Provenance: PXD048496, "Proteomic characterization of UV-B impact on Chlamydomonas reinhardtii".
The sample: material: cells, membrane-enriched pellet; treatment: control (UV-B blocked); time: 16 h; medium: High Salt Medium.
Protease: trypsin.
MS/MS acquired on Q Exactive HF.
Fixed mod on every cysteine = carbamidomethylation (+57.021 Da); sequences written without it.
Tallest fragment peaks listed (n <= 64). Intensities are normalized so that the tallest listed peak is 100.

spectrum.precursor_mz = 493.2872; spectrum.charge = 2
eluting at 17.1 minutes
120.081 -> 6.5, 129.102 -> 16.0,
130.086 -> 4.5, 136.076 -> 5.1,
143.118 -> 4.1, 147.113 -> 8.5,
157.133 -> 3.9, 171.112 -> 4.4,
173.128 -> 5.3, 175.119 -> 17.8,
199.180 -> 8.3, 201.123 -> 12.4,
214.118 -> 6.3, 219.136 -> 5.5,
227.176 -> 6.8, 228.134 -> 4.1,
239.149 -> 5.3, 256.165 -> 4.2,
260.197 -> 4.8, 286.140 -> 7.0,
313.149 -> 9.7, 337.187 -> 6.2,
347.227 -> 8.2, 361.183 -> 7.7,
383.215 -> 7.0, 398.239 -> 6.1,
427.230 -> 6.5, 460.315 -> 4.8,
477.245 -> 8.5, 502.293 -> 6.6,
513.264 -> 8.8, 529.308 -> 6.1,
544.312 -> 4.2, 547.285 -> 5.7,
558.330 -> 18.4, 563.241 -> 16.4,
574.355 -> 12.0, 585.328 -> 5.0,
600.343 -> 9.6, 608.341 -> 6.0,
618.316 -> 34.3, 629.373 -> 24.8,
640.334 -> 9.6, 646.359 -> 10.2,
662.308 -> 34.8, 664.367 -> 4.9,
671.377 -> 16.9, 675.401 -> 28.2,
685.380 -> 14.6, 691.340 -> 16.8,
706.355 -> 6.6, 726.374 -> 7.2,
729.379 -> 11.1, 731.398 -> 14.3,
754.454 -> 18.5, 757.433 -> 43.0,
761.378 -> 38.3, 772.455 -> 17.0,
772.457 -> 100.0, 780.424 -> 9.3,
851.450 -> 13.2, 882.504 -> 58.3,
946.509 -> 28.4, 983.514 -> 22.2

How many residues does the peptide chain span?
The peptide has 9 residues.

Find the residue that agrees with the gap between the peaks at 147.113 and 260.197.
The observed gap, 113.084, agrees with the residue mass of leucine or isoleucine (L/I), 113.084.

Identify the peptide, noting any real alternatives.
#1 VNPTNISLK, very strong, 99%

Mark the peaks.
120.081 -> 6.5 [?], 129.102 -> 16.0 [y1-H2O],
130.086 -> 4.5 [y1-NH3], 136.076 -> 5.1 [?],
143.118 -> 4.1 [?], 147.113 -> 8.5 [y1],
157.133 -> 3.9 [?], 171.112 -> 4.4 [?],
173.128 -> 5.3 [?], 175.119 -> 17.8 [?],
199.180 -> 8.3 [?], 201.123 -> 12.4 [?],
214.118 -> 6.3 [b2], 219.136 -> 5.5 [?],
227.176 -> 6.8 [?], 228.134 -> 4.1 [?],
239.149 -> 5.3 [?], 256.165 -> 4.2 [?],
260.197 -> 4.8 [y2], 286.140 -> 7.0 [?],
313.149 -> 9.7 [int(NPT)], 337.187 -> 6.2 [?],
347.227 -> 8.2 [y3], 361.183 -> 7.7 [?],
383.215 -> 7.0 [?], 398.239 -> 6.1 [?],
427.230 -> 6.5 [?], 460.315 -> 4.8 [y4],
477.245 -> 8.5 [?], 502.293 -> 6.6 [?],
513.264 -> 8.8 [int(PTNIS)], 529.308 -> 6.1 [?],
544.312 -> 4.2 [?], 547.285 -> 5.7 [?],
558.330 -> 18.4 [?], 563.241 -> 16.4 [?],
574.355 -> 12.0 [y5], 585.328 -> 5.0 [?],
600.343 -> 9.6 [?], 608.341 -> 6.0 [?],
618.316 -> 34.3 [?], 629.373 -> 24.8 [?],
640.334 -> 9.6 [?], 646.359 -> 10.2 [?],
662.308 -> 34.8 [?], 664.367 -> 4.9 [?],
671.377 -> 16.9 [?], 675.401 -> 28.2 [y6],
685.380 -> 14.6 [?], 691.340 -> 16.8 [?],
706.355 -> 6.6 [?], 726.374 -> 7.2 [b7],
729.379 -> 11.1 [?], 731.398 -> 14.3 [?],
754.454 -> 18.5 [y7-H2O], 757.433 -> 43.0 [?],
761.378 -> 38.3 [?], 772.455 -> 17.0 [?],
772.457 -> 100.0 [y7], 780.424 -> 9.3 [?],
851.450 -> 13.2 [?], 882.504 -> 58.3 [?],
946.509 -> 28.4 [?], 983.514 -> 22.2 [?]

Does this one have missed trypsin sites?
None were missed.

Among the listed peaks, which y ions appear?
y1, y2, y3, y4, y5, y6 and y7.

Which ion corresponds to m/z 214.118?
What appears at m/z 214.118 is b2, namely the first 2 residues (VN), charge 1+.

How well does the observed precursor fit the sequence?
Theoretical m/z 493.2875; mass error -0.6 ppm.